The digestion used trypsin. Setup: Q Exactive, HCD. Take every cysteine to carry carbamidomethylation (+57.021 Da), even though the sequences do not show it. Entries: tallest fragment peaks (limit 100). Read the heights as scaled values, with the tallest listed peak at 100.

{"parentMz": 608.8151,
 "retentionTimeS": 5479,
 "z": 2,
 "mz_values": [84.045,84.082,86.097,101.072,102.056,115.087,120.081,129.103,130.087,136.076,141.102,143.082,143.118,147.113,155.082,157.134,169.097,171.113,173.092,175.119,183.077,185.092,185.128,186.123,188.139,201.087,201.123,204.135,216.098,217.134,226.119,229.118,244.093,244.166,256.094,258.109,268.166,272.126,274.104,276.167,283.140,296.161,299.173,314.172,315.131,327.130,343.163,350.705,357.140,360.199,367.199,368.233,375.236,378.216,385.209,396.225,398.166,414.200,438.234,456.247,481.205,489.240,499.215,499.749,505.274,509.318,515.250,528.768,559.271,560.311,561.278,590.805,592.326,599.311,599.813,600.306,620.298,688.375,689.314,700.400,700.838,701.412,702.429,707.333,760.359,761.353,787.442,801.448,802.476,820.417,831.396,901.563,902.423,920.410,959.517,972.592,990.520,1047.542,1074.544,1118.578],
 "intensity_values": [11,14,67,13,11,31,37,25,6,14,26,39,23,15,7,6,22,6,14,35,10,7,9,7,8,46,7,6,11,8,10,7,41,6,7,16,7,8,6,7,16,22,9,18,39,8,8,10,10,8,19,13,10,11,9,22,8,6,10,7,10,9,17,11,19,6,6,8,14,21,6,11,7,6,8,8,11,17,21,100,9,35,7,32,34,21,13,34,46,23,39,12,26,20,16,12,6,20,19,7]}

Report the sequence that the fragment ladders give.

Charge 2+ and m/z 608.8151 put the neutral mass of the precursor at 1215.616 Da.

Reading the y ions from the C-terminus, with water plus a proton (19.018) as the start:
y1 175.119: +156.101 = R
y2 276.167: +101.048 = T
y3 375.236: +99.069 = V
y 700.400: +325.164 = a stretch of undetermined residues
y 801.448: +101.048 = T
y 959.517: +158.069 = tentatively A + S, or G + T, order unknown
y 1074.544: +115.027 = D
Difference between MH+ and the last y ion: 142.08 = possibly A + A

Series: b; read from: N-terminus; start: a proton (1.007):
b2 143.082: +142.075 = possibly A + A
b3 258.109: +115.027 = D
b4 315.131: +57.022 = G

From b 315.131, y 801.448 and the neutral mass: 101.05 = T

These singly charged ions give only part of the sequence: (142.075 Da)DGTT(325.164 Da)VTR.

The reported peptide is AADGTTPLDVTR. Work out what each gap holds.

Gap 142.075 -> AA (142.074)
Gap 325.164 -> PLD (325.164)
The whole peptide comes to 1215.610 Da, against 1215.616 measured.

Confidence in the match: 99%
Peak labels:
  175.119 y1
  276.167 y2
  375.236 y3
  700.400 y6
  350.705 y6^2
  801.448 y7
  959.517 y9
  1074.544 y10
  143.082 b2
  258.109 b3
  315.131 b4
  528.768 y10-H2O^2
  398.166 b5-H2O
  499.215 b6-H2O
  115.087 a2
  599.813 p-H2O^2
  600.306 p-NH3^2
  244.093 internal ADG
  256.094 internal DGT-H2O
  274.104 internal DGT
  86.097 imm. L/I